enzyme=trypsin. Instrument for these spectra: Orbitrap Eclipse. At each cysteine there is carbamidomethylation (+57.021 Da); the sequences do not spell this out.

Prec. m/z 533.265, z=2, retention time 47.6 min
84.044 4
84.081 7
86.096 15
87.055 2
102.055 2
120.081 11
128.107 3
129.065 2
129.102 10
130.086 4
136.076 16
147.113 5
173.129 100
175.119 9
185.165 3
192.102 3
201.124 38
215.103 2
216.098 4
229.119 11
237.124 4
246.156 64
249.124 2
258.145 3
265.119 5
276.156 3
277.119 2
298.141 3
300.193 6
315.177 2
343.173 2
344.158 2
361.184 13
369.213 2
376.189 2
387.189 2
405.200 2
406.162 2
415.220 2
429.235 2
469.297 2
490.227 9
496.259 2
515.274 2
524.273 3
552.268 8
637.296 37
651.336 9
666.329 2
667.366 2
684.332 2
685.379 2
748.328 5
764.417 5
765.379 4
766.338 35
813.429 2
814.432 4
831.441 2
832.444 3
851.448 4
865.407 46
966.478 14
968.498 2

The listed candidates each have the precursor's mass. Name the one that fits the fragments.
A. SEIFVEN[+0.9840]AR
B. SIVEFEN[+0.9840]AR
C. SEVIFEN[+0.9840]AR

Candidate B.

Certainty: 99%
Marked peaks:
m/z 84.044: imm(E-H2O)
m/z 86.096: imm(L/I)
m/z 102.055: imm(E)
m/z 120.081: imm(F)
m/z 173.129: a2
m/z 175.119: y1
m/z 201.124: b2
m/z 229.119: int VE
m/z 246.156: y2
m/z 249.124: int EF-CO
m/z 277.119: int EF
m/z 300.193: b3
m/z 343.173: y3-H2O
m/z 344.158: y3-NH3
m/z 361.184: y3
m/z 376.189: int VEF
m/z 406.162: int EFE
m/z 429.235: b4
m/z 490.227: y4
m/z 637.296: y5
m/z 748.328: y6-H2O
m/z 766.338: y6
m/z 865.407: y7